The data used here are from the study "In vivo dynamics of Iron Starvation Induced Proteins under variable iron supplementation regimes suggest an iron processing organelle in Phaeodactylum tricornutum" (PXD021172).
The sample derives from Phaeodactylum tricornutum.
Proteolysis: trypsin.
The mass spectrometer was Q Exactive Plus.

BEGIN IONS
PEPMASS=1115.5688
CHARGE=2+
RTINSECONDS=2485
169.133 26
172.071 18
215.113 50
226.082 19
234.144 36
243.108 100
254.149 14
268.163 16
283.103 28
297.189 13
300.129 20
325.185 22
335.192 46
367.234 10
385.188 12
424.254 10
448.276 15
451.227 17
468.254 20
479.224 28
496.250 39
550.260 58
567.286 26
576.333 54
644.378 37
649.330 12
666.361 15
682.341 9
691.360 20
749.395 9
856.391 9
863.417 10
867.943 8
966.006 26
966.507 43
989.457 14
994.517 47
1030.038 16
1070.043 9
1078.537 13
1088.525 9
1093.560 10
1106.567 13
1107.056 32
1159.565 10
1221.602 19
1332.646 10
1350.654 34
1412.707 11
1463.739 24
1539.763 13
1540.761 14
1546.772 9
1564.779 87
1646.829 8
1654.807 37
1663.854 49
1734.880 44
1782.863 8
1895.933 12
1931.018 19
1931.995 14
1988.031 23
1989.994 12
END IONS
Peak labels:
mz,ion
234.14,y2 +SK
335.19,y3 +T
448.28,y4 +L
576.33,y6 +GA
691.36,y7 +D
863.42,y9 +GD
1221.60,y12 +TTR
1350.65,y13 +E
1463.74,y14 +I
1564.78,y15 +T
1663.85,y16 +V
1734.88,y17 +A
867.94,y17^2
1931.02,y19 +PV
966.01,y19^2
1988.03,y20 +G
994.52,y20^2
1030.04,y21^2 +A
172.07,b1 +[Carbamidomethyl]-N
243.11,b2 +A
300.13,b3 +G
496.25,b5 +PV
567.29,b6 +A
666.36,b7 +V
1539.76,b15
1654.81,b16 +D
1782.86,b18 +GA
1895.93,b19 +L
1332.65,y13-H2O
1546.77,y15-H2O
1646.83,y16-NH3
226.08,b2-NH3
283.10,b3-NH3
479.22,b5-NH3
550.26,b6-NH3
649.33,b7-NH3
749.40,b8-H2O
1093.56,b11-NH3
215.11,a2
468.25,a5
1106.57,p-H2O^2
1107.06,p-NH3^2
254.15,int. GPV
268.16,int. PVA
325.19,int. AGPV
367.23,int. PVAV
966.51,y19^2+i
1540.76,b15+i
First choice: [Carbamidomethyl]-NAGPVAVTIETTRGDDGALTSK (0.70)
Neutral mass: 2229.123 Da